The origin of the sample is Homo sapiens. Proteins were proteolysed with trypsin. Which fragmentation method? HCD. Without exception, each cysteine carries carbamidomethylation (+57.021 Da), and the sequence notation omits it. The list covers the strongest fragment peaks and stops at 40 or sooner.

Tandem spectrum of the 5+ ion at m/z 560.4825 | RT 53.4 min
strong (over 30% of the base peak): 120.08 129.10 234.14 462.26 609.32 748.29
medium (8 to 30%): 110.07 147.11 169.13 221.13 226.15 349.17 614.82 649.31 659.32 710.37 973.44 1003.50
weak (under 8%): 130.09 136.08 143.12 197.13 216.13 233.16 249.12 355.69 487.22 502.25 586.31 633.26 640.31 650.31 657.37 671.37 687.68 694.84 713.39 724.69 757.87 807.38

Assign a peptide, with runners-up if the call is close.
TMREDDPKPVGALAGHQDGITFIDSK
Confidence: 0.99
Also possible: none close

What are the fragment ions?
110.07,imm(H)
120.08,imm(F)
129.10,y1-H2O
130.09,y1-NH3
147.11,y1
169.13,internal PV-CO
197.13,internal PV
216.13,y2-H2O
221.13,internal TF-CO
226.15,internal PK
234.14,y2
249.12,internal TF
349.17,y3
355.69,y6(2+)
462.26,y4
487.22,b8(2+)
609.32,y5
640.31,b18(3+)
649.31,b12(2+)
694.84,y13(2+)
710.37,y6
748.29,b6
973.44,b8

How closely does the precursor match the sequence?
m/z calculated: 560.4814. Resulting error: +2.0 ppm.

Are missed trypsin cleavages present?
No cut occurred after R3, so the count is 1.

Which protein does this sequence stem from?
DDB1- and CUL4-associated factor 11 (DCAF11, Q8TEB1), residues 339 to 364.